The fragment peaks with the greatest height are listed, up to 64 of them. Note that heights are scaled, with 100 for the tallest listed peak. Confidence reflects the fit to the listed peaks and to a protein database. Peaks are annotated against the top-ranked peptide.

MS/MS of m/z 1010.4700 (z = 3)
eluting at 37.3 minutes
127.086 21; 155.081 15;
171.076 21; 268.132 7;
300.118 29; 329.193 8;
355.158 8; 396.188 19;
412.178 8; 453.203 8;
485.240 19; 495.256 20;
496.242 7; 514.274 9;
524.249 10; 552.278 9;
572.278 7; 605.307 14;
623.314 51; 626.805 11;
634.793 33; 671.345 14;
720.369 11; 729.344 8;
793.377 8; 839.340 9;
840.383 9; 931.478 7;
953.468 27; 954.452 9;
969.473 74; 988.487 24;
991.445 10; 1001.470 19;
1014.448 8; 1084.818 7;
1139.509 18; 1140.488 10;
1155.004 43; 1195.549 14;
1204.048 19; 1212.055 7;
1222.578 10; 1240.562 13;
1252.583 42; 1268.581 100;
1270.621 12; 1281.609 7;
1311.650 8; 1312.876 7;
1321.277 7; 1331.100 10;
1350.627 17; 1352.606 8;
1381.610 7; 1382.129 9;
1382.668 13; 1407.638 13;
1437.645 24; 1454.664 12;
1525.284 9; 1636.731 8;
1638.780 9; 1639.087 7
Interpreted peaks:
- y3, 329.19
- y7, 671.35
- y10, 969.47
- y10++, 485.24
- y13, 1268.58
- y13++, 634.79
- y15, 1454.66
- y18++, 840.38
- y25++, 1204.05
- b2, 155.08
- b3, 268.13
- b5, 396.19
- b6, 495.26
- b7, 552.28
- b8, 623.31
- b10, 793.38
- b14, 1222.58
- b15, 1350.63
- y25-NH3++, 1195.55
- b8-H2O, 605.31
- b12-NH3, 1001.47
- a2, 127.09
- int. P(+15.99)G, 171.08
- int. GEP(+15.99), 300.12
- int. PAGE, 355.16
Peptide call: GPP(+15.99)GAVGAP(+15.99)GPQGFQGPAGEP(+15.99)GEP(+15.99)GQTGP(+15.99)AGPR
Estimated probability: 35%

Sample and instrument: The protein sample was treated with trypsin for digestion. For these measurements the instrument was LTQ Orbitrap Velos.